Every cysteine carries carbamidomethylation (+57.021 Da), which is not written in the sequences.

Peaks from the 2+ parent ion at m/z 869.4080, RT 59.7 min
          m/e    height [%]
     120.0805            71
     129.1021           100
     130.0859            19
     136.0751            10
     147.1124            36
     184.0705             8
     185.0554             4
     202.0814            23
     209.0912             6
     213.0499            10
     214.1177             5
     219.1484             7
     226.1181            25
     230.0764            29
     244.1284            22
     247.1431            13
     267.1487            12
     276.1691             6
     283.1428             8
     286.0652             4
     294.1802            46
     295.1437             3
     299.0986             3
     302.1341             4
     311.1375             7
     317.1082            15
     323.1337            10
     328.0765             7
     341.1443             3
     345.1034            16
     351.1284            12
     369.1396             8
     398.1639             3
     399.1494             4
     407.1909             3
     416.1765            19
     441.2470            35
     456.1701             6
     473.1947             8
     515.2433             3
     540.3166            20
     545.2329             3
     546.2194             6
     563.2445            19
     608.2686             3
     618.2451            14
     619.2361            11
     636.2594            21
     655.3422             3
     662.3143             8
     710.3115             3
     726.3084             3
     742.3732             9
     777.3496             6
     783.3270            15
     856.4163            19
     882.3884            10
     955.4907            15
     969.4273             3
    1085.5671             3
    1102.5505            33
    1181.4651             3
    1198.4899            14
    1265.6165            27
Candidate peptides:
#1 NDDKYFVNSDVFFK - 0.99
Modifications: none
Molecular formula: C81H112N18O25
Monoisotopic mass: 1736.8046 Da
Error: -1.8 ppm
Share of listed intensity explained: 84%
Bond coverage: 12 of 13
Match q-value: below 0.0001
Protein: Cadherin domain-containing protein (HMPREF9195_00103, A0AA87THL0)
Location: 38-51
Order taken from the database: N1-D2
Matched peaks: y1 (147.1124); y2 (294.1802); y3 (441.2470); y4 (540.3166); y5 (655.3422); y6 (742.3732); y7 (856.4163); y8 (955.4907); y9 (1102.5505); y10 (1265.6165); b2 (230.0764); b3 (345.1034); b4 (473.1947); b5 (636.2594); b6 (783.3270); b7 (882.3884); b10 (1198.4899); y1-H2O (129.1021); y1-NH3 (130.0859); y2-H2O (276.1691); b2-NH3 (213.0499); b3-NH3 (328.0765); b4-NH3 (456.1701); b5-H2O (618.2451); b5-NH3 (619.2361); b10-NH3 (1181.4651); a2 (202.0814); a3 (317.1082); a5 (608.2686); int(VN) (214.1177); int(FV-CO) (219.1484); int(DK) (244.1284); int(FV) (247.1431); int(FF-CO) (267.1487); int(YF-CO) (283.1428); int(FF) (295.1437); int(SDV) (302.1341); int(YF) (311.1375); int(DKY) (407.1909); int(VNSD) (416.1765); immonium F (120.0805); immonium Y (136.0751)

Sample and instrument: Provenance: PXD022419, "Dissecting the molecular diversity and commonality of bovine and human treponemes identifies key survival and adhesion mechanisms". Sample details: material: cell pellet. The protein sample was treated with trypsin for digestion. Acquired on Q Exactive.